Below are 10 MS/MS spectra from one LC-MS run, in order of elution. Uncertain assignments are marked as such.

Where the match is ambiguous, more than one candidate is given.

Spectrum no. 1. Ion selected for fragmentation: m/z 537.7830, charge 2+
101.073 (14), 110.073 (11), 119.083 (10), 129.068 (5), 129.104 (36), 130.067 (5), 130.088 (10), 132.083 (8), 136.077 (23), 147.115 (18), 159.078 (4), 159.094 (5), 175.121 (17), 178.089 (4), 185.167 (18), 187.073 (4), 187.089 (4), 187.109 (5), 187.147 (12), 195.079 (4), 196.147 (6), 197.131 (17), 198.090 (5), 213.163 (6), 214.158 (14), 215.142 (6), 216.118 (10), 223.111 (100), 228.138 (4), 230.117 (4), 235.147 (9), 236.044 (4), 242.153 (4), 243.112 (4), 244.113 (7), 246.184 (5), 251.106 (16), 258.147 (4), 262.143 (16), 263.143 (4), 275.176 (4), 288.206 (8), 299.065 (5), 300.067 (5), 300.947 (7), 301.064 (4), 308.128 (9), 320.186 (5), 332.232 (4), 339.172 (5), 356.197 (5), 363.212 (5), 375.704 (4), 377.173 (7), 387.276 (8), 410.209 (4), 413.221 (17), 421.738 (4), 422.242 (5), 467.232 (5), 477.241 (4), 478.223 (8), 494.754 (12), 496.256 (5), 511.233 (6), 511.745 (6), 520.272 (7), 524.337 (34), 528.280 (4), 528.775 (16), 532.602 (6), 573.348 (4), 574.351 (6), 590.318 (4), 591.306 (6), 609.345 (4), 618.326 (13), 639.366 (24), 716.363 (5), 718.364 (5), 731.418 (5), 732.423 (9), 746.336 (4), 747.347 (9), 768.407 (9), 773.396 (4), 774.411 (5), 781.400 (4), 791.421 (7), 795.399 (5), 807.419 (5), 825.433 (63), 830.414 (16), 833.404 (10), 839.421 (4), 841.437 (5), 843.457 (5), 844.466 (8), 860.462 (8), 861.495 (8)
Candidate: QINQLTN[+0.9840]DK (prob. 95%)
Explained intensity: 18%
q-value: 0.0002
Interpreted peaks: 101.073 -> a1, 129.104 -> y1-H2O, 130.088 -> y1-NH3, 147.115 -> y1, 214.158 -> a2, 242.153 -> b2, 262.143 -> y2, 339.172 -> b3-NH3, 356.197 -> b3, 377.173 -> y3, 467.232 -> b4-NH3, 478.223 -> y4, 528.775 -> prec-H2O++, 591.306 -> y5, 833.404 -> y7

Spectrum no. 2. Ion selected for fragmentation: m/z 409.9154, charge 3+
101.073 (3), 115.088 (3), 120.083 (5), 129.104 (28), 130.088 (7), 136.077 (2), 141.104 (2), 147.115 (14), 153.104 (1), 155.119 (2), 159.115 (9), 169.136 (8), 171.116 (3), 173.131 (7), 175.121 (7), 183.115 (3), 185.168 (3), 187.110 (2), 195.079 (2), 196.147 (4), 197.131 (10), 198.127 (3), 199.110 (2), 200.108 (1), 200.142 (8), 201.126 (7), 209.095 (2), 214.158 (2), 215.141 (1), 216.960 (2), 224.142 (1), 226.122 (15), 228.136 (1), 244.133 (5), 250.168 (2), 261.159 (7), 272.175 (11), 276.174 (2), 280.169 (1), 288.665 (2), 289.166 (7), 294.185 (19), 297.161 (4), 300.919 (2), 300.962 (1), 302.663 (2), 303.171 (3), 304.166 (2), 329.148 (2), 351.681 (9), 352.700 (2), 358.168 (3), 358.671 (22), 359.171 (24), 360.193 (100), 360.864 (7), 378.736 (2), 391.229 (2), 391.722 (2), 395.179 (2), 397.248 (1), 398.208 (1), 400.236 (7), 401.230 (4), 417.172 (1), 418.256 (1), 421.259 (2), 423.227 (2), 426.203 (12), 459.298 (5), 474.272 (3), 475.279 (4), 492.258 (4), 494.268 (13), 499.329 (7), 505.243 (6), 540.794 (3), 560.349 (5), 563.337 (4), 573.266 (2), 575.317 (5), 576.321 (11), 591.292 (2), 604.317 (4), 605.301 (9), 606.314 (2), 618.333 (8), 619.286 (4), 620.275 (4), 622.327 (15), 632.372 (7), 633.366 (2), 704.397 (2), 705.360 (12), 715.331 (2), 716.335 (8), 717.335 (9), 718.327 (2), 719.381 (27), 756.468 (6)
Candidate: NLDKPVTVVNK with an M+1 precursor (prob. 85%)
Explained intensity: 14%
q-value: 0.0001
Interpreted peaks: 129.104 -> y1-H2O, 130.088 -> y1-NH3, 147.115 -> y1, 200.142 -> a2, 228.136 -> b2, 244.133 -> y2-NH3, 261.159 -> y2, 378.736 -> y7++, 459.298 -> y4, 475.279 -> b9-NH3++, 560.349 -> y5, 756.468 -> y7

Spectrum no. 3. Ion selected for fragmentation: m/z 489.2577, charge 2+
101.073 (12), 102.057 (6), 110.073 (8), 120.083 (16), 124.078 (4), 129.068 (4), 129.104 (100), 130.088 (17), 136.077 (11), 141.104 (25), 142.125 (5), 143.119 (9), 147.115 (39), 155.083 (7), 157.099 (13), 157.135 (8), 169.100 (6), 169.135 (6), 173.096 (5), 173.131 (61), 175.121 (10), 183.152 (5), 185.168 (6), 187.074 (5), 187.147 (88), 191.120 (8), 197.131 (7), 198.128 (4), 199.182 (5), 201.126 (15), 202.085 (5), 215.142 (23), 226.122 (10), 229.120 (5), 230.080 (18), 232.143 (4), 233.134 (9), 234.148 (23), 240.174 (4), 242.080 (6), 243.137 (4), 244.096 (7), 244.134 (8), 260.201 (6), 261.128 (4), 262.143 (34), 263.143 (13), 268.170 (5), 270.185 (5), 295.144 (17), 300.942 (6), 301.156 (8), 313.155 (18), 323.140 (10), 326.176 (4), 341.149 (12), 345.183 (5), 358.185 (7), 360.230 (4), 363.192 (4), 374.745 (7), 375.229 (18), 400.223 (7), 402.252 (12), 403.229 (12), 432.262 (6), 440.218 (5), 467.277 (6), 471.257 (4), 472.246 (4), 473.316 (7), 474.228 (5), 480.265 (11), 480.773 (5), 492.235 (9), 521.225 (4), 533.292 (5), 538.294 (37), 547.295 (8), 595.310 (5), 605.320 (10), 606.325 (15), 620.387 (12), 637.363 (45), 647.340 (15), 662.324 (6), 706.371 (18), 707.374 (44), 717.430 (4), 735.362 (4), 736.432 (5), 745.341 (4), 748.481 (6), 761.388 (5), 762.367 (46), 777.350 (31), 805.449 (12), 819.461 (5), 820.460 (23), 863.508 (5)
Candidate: DGS[-18.0106]VVYIDK (prob. 70%) / D[-18.0106]GSVVYIDK (prob. 15%)
Same sequence; the site is what is uncertain.
Interpreted peaks, assuming the first: 129.104 -> y1-H2O, 130.088 -> y1-NH3, 136.077 -> immonium Y, 147.115 -> y1, 226.122 -> int GS[-18.0106]V, 242.080 -> b3, 244.134 -> y2-H2O, 262.143 -> y2, 268.170 -> int S[-18.0106]VV, 313.155 -> a4, 323.140 -> b4-H2O, 341.149 -> b4, 375.229 -> y3, 403.229 -> y7++, 440.218 -> b5, 538.294 -> y4, 637.363 -> y5, 736.432 -> y6, 805.449 -> y7

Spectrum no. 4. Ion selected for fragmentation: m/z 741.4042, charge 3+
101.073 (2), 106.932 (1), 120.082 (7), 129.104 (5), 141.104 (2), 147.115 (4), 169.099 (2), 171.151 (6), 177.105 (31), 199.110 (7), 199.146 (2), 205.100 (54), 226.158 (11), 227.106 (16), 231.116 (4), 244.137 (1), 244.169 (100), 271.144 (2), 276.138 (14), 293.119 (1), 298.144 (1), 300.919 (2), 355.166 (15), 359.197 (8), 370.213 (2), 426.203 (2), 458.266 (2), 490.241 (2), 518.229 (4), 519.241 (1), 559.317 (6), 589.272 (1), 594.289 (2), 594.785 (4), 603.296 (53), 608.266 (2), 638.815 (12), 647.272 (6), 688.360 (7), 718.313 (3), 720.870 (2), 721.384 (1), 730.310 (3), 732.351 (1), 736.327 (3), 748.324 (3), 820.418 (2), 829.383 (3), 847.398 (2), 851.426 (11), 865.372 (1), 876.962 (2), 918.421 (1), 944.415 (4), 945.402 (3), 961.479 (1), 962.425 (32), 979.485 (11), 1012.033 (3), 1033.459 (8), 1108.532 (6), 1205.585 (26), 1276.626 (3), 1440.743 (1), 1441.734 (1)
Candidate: VVGNVIAQPEADKETTPDIPK with an M+1 precursor (prob. 85%)
Explained intensity: 32%
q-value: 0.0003
Interpreted peaks: 101.073 -> immonium Q, 129.104 -> y1-H2O, 147.115 -> y1, 171.151 -> a2, 199.146 -> b2, 226.158 -> y2-H2O, 244.169 -> y2, 271.144 -> int VGN, 298.144 -> int PEA, 355.166 -> int QPE, 359.197 -> int KET, 370.213 -> b4, 426.203 -> int AQPE, 720.870 -> y13++, 820.418 -> y15++, 876.962 -> y16++, 1012.033 -> y19++, 1440.743 -> y13, 1441.734 -> y13 13C

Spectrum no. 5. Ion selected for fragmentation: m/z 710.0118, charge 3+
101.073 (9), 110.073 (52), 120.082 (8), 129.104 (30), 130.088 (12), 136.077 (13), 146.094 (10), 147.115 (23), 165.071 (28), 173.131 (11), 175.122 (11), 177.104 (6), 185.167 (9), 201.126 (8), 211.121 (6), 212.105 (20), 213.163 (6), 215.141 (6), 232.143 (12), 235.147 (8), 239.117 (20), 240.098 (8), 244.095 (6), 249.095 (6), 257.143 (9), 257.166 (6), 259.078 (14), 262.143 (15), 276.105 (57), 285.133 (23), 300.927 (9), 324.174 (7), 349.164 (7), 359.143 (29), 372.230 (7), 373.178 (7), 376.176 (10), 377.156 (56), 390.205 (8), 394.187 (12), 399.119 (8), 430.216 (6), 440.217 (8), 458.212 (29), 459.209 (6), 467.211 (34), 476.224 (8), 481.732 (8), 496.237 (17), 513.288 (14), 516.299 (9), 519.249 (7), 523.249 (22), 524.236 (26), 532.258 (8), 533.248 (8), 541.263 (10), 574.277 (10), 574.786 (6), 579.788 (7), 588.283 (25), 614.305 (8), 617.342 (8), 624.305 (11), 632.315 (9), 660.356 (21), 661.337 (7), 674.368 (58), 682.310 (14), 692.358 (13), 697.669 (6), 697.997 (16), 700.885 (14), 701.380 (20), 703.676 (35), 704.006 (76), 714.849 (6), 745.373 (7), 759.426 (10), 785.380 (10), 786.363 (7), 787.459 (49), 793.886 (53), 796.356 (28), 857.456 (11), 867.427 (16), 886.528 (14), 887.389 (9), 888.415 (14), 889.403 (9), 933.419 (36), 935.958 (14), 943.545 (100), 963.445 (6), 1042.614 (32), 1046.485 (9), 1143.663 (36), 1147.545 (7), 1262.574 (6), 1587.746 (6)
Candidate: QQHFPNLDTIHNYEQDK with an M+1 precursor (prob. 99%)
Explained intensity: 47%
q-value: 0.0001
Interpreted peaks: 101.073 -> a1, 110.073 -> immonium H, 120.082 -> immonium F, 129.104 -> y1-H2O, 130.088 -> y1-NH3, 136.077 -> immonium Y, 147.115 -> y1, 239.117 -> b2-H2O, 240.098 -> b2-NH3, 262.143 -> y2, 373.178 -> y3-NH3, 376.176 -> b3-H2O, 377.156 -> b3-NH3, 390.205 -> y3, 394.187 -> b3, 440.217 -> int PNLD, 458.212 -> y7-H2O++, 467.211 -> y7++, 481.732 -> b8-H2O++, 496.237 -> int HFPN, 519.249 -> y4, 523.249 -> b4-H2O, 524.236 -> b4-NH3, 532.258 -> b9-H2O++, 541.263 -> b9++, 574.277 -> y9++, 624.305 -> y15+++, 682.310 -> y5, 703.676 -> prec-H2O+++, 704.006 -> prec-NH3+++, 714.849 -> b12-NH3++, 745.373 -> y12++, 785.380 -> y13-NH3++, 793.886 -> y13++, 796.356 -> y6, 867.427 -> y14++, 933.419 -> y7, 935.958 -> y15++, 963.445 -> b8-NH3, 1046.485 -> y8, 1147.545 -> y9, 1262.574 -> y10

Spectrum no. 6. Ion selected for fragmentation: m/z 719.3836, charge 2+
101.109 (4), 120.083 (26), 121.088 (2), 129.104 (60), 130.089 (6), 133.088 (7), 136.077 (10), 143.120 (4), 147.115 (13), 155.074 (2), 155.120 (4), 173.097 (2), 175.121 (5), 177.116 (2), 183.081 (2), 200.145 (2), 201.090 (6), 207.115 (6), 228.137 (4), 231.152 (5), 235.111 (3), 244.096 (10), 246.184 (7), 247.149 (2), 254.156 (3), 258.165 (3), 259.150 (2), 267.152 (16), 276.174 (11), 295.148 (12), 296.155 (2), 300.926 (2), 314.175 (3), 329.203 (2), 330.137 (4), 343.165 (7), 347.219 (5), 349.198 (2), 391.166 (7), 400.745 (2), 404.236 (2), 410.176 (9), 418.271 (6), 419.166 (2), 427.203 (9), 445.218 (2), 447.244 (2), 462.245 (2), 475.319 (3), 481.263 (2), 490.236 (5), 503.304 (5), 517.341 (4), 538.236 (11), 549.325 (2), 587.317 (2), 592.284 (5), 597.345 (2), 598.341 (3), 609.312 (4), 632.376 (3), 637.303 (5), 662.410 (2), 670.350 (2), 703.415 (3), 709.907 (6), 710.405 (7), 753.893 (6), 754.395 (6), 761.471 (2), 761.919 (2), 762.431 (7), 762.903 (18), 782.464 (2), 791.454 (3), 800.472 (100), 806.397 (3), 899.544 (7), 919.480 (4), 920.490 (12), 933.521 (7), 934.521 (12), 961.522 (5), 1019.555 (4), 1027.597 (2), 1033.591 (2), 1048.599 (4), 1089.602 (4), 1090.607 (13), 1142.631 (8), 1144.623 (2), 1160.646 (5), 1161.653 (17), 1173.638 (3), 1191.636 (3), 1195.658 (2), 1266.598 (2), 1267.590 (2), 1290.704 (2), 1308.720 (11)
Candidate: FFDQVPAGSLVTR with an M+1 precursor (prob. 90%)
Explained intensity: 36%
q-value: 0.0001
Interpreted peaks: 120.083 -> immonium F, 121.088 -> immonium F 13C, 175.121 -> y1, 267.152 -> a2, 276.174 -> y2, 295.148 -> b2, 343.165 -> int DQV, 391.166 -> int FDQ, 410.176 -> b3, 490.236 -> int FDQV, 538.236 -> b4, 609.312 -> a5, 632.376 -> y6, 637.303 -> b5, 703.415 -> y7, 782.464 -> y8-H2O, 800.472 -> y8, 899.544 -> y9, 1027.597 -> y10, 1142.631 -> y11

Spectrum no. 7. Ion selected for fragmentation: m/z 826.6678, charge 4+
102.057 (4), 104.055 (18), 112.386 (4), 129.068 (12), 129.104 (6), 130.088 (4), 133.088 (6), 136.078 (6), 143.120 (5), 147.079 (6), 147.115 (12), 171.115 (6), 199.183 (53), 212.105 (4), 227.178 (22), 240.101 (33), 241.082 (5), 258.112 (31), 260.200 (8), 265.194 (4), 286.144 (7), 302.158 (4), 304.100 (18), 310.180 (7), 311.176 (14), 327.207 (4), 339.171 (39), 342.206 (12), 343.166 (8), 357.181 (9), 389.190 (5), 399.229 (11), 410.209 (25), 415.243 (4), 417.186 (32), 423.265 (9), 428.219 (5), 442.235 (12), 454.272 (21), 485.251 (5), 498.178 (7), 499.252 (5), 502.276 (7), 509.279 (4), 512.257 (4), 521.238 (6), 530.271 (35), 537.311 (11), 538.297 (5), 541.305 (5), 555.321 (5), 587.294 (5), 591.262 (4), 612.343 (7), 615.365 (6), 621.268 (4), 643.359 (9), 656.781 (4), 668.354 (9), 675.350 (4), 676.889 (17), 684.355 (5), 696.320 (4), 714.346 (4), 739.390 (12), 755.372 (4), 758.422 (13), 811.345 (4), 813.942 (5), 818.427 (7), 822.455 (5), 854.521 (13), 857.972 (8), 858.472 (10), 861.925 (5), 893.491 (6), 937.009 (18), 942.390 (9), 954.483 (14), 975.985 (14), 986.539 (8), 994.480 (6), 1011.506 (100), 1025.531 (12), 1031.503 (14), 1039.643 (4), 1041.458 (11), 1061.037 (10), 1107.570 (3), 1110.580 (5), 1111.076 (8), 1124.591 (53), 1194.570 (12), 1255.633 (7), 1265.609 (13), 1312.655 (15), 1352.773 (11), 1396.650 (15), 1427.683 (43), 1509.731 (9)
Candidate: MDVHNVDMVMSAVSAAQYPTDGKPEIALVGR with an M+2 precursor (prob. 90%)
Explained intensity: 16%
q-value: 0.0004
Interpreted peaks: 102.057 -> immonium E, 104.055 -> immonium M, 136.078 -> immonium Y, 521.238 -> b9++, 621.268 -> b11-H2O++, 656.781 -> b12-H2O++, 676.889 -> y13++, 696.320 -> b6, 758.422 -> y14++, 811.345 -> b7, 813.942 -> y15-NH3++, 822.455 -> y15++, 854.521 -> y8, 857.972 -> y16++, 858.472 -> y16++ 13C, 893.491 -> y17++, 937.009 -> y18++, 942.390 -> b8, 986.539 -> y19++, 1039.643 -> y10, 1041.458 -> b9, 1352.773 -> y13

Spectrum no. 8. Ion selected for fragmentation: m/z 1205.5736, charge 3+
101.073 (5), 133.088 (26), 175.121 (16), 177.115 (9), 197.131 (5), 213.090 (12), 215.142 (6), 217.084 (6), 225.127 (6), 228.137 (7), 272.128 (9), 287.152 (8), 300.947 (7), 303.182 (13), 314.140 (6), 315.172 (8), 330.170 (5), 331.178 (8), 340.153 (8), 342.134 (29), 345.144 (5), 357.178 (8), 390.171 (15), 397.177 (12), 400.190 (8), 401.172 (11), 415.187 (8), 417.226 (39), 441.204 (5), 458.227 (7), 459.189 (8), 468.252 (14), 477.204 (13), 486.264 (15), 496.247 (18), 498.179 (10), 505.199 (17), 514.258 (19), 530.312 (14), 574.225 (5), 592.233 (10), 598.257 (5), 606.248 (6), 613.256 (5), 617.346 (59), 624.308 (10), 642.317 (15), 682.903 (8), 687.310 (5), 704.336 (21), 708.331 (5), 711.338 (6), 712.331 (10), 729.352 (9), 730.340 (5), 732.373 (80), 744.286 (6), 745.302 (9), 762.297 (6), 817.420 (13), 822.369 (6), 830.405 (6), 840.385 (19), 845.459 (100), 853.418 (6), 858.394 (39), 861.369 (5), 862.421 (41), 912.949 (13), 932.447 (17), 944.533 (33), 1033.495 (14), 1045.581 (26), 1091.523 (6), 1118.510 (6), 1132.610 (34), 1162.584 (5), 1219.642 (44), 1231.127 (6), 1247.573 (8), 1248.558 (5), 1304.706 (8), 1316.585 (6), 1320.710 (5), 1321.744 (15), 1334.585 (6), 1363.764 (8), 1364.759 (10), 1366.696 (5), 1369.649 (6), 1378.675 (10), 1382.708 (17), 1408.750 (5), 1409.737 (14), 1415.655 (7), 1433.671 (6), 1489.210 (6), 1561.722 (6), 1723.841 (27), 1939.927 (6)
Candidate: EIDGVQSEPYESVQIDTPDEYSSTVIDSLNQR with an M+1 precursor (prob. 98%)
Explained intensity: 75%
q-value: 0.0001
Interpreted peaks: 101.073 -> immonium Q, 175.121 -> y1, 213.090 -> int PD, 215.142 -> a2, 217.084 -> int SE, 225.127 -> b2-H2O, 228.137 -> int VQ, 272.128 -> int DGV, 303.182 -> y2, 314.140 -> int SEP, 315.172 -> int VQS, 330.170 -> a3, 340.153 -> b3-H2O, 342.134 -> int PDE, 345.144 -> int QSE, 357.178 -> int QID, 390.171 -> int EPY, 397.177 -> b4-H2O, 400.190 -> int DGVQ, 415.187 -> b4, 417.226 -> y3, 458.227 -> int QIDT, 477.204 -> int SEPY, 486.264 -> a5, 496.247 -> b5-H2O, 505.199 -> int PDEY, 514.258 -> b5, 530.312 -> y4, 592.233 -> int PDEYS, 617.346 -> y5, 624.308 -> b6-H2O, 642.317 -> b6, 704.336 -> int PYESVQ, 711.338 -> b7-H2O, 712.331 -> b7-NH3, 729.352 -> b7, 732.373 -> y6, 830.405 -> a8, 840.385 -> b8-H2O, 845.459 -> y7, 853.418 -> y15-H2O++, 858.394 -> b8, 862.421 -> y15++, 912.949 -> y16++, 944.533 -> y8, 1045.581 -> y9, 1118.510 -> b10, 1132.610 -> y10, 1219.642 -> y11, 1316.585 -> b12-H2O, 1334.585 -> b12, 1369.649 -> y24-H2O++, 1378.675 -> y24++, 1382.708 -> y12, 1415.655 -> b13-H2O, 1433.671 -> b13, 1561.722 -> b14, 1723.841 -> y15, 1939.927 -> y17

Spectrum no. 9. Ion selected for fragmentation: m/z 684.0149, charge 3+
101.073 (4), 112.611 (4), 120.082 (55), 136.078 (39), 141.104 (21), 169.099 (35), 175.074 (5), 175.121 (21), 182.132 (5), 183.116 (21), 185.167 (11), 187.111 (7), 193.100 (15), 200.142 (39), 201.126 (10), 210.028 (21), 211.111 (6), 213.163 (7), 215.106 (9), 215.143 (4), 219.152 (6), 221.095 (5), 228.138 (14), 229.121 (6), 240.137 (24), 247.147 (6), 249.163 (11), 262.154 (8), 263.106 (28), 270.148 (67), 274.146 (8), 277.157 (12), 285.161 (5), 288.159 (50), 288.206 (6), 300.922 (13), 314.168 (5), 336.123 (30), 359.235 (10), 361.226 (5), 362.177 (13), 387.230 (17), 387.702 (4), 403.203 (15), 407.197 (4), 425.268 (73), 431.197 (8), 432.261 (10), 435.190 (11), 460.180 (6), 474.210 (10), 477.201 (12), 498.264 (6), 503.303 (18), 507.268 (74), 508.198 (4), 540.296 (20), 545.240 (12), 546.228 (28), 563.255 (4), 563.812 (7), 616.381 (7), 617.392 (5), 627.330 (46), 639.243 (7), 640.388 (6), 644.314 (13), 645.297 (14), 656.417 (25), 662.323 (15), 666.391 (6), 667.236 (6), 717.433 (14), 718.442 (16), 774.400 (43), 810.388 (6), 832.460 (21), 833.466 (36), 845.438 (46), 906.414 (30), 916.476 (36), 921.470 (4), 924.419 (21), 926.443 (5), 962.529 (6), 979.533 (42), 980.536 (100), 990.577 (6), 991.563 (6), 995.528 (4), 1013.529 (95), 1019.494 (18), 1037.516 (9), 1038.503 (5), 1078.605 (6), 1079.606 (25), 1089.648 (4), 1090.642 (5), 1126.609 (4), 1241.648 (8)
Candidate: QVGYDVFDLPAAFSN[+0.9840]HIR (prob. 99%)
Explained intensity: 60%
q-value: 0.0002
Interpreted peaks: 101.073 -> a1, 120.082 -> immonium F, 136.078 -> immonium Y, 141.104 -> int PA-CO, 169.099 -> int PA, 175.121 -> y1, 187.111 -> int DV-CO, 193.100 -> int GY-CO, 200.142 -> a2, 201.126 -> int DL-CO, 211.111 -> b2-NH3, 215.106 -> int DV, 219.152 -> int VF-CO, 221.095 -> int GY, 228.138 -> b2, 229.121 -> int DL, 240.137 -> int PAA, 247.147 -> int VF, 263.106 -> int FD, 285.161 -> b3, 288.206 -> y2, 314.168 -> y5++, 336.123 -> int GYD, 362.177 -> int DVF, 387.702 -> y6++, 425.268 -> y3, 431.197 -> b4-NH3, 435.190 -> int VGYD, 477.201 -> int DVFD, 498.264 -> y9-H2O++, 507.268 -> y9++, 540.296 -> y4, 545.240 -> b5-H2O, 546.228 -> b5-NH3, 563.255 -> b5, 563.812 -> y10++, 627.330 -> y5, 644.314 -> b6-H2O, 645.297 -> b6-NH3, 662.323 -> b6, 774.400 -> y6, 845.438 -> y7, 906.414 -> b8-H2O, 916.476 -> y8, 924.419 -> b8, 995.528 -> y9-H2O, 1013.529 -> y9, 1019.494 -> b9-H2O, 1037.516 -> b9, 1126.609 -> y10, 1241.648 -> y11

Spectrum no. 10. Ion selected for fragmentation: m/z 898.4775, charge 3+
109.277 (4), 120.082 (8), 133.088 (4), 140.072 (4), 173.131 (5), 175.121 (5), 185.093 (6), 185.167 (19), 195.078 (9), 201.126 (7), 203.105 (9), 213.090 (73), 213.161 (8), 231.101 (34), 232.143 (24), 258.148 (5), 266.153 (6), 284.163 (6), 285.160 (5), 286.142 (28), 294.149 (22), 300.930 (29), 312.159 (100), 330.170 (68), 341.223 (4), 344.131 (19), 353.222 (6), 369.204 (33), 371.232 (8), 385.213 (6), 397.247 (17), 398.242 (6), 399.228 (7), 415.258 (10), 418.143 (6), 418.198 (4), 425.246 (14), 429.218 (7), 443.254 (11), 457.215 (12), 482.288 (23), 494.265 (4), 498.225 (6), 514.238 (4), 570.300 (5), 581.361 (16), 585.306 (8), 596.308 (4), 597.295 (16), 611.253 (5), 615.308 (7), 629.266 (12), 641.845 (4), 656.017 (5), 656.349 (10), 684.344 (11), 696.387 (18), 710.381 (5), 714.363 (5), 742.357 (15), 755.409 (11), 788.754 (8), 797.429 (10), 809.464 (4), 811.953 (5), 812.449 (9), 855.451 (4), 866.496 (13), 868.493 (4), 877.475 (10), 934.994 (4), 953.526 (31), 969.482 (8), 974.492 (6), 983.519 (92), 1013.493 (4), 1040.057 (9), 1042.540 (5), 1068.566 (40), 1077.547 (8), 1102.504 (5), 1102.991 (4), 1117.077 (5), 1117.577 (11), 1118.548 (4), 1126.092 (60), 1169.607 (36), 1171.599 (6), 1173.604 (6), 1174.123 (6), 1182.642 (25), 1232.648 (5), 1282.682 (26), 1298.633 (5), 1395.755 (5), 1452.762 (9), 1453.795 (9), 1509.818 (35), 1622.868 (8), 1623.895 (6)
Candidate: ETVIN[+0.9840]GLPDMIGGLLTDSGIDVIHGR (prob. 90%)
Explained intensity: 75%
Interpreted peaks: 173.131 -> int TV-CO, 175.121 -> y1, 185.167 -> int VI-CO, 201.126 -> int TV, 203.105 -> a2, 213.090 -> b2-H2O, 213.161 -> int VI, 231.101 -> b2, 232.143 -> y2, 258.148 -> int SGI, 286.142 -> int IN[+0.9840]G, 312.159 -> b3-H2O, 330.170 -> b3, 341.223 -> int IGGL, 344.131 -> int PDM, 369.204 -> y3, 385.213 -> int VIN[+0.9840]G, 399.228 -> int IN[+0.9840]GL, 415.258 -> a4, 425.246 -> b4-H2O, 443.254 -> b4, 457.215 -> int LPDM, 482.288 -> y4, 514.238 -> int PDMIG, 581.361 -> y5, 585.306 -> y11++, 597.295 -> b6-H2O, 615.308 -> b6, 641.845 -> y12++, 696.387 -> y6, 710.381 -> b7-H2O, 755.409 -> y15++, 788.754 -> y23+++, 809.464 -> y7, 811.953 -> y16++, 812.449 -> y16++ 13C, 866.496 -> y8, 877.475 -> y17++, 934.994 -> y18++, 953.526 -> y9, 983.519 -> y19++, 1040.057 -> y20++, 1068.566 -> y21++, 1117.077 -> y22-H2O++, 1117.577 -> y22-NH3++, 1126.092 -> y22++, 1169.607 -> y11, 1173.604 -> y23-H2O++, 1174.123 -> y23-NH3++, 1182.642 -> y23++, 1282.682 -> y12, 1298.633 -> b13, 1395.755 -> y13, 1509.818 -> y15

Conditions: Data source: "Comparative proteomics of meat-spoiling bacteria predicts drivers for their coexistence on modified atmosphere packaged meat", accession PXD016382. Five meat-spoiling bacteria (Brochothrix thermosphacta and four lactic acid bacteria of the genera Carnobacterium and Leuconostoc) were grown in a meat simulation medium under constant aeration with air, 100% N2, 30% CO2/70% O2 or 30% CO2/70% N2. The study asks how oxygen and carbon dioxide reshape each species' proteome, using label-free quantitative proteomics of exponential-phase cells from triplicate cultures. The proteins were cleaved with trypsin. The peptide ions were fragmented by HCD; the mass spectrometer was Q Exactive HF-X.